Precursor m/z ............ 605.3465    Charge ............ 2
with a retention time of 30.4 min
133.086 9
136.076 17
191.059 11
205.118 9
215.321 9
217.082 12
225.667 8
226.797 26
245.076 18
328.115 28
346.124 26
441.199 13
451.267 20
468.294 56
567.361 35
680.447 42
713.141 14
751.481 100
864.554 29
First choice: DETIALVPPVR
Certainty: 99%
Monoisotopic mass: 1208.6765 Da
Share of listed intensity explained: 73%
Cleavages seen: 6 of 10
Order not fixed by the main ion series: D1-E2, P8-R11
Peaks accounted for: a2 (217.082), b2 (245.076), b3-H2O (328.115), b3 (346.124), b4-H2O (441.199), y4-NH3 (451.267), y4 (468.294), y5 (567.361), y6 (680.447), y7 (751.481)

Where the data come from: Protease for the digest: trypsin. Instrument for these spectra: Orbitrap Exploris 240.